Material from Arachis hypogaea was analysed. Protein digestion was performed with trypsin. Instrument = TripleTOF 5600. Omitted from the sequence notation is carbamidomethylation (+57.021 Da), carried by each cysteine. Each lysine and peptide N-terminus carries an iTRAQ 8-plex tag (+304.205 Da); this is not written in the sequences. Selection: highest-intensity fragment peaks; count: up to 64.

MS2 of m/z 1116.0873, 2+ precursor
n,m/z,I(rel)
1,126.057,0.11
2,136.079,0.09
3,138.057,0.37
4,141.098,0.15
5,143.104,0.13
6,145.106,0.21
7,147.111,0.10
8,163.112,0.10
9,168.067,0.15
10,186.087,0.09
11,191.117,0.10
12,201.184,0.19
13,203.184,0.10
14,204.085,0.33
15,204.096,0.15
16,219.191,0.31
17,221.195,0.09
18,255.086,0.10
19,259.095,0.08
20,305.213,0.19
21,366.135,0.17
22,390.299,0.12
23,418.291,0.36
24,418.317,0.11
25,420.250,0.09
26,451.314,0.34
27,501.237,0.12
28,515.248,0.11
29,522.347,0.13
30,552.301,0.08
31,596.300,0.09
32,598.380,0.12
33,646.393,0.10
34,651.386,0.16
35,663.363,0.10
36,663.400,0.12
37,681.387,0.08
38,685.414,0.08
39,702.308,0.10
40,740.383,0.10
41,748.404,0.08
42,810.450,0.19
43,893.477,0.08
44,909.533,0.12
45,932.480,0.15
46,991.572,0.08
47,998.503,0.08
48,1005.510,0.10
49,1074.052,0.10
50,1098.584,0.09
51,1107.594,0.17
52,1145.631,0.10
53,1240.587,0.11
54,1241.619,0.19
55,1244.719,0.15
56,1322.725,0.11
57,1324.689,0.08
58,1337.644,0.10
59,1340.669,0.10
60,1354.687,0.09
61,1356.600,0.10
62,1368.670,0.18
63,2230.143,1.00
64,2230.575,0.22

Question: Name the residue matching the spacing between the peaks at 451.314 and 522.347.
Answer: The distance between the peaks is 71.033, which fits the residue mass of alanine (A), 71.037.

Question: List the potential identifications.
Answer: IMNFVSEDQLVEAK, near certain, 99%

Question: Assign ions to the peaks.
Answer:
305.213  whole tag
390.299  a1
418.291  b1
451.314  y1
522.347  y2
651.386  y3
663.363  b3
810.450  b4
909.533  b5
1107.594  parent-NH3^2+
1240.587  b8
1322.725  y9
1340.669  a9
1368.670  b9

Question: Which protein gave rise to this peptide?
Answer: FAM192A/Fyv6 N-terminal domain-containing protein (Ahy_B06g080585, A0A444YIJ3), residues 12 to 25 (shared; other genes: 2).

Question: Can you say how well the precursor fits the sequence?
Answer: Calculated m/z: 1116.1137; error: -23.7 ppm.

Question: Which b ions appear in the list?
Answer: b1, b3, b4, b5, b8 and b9.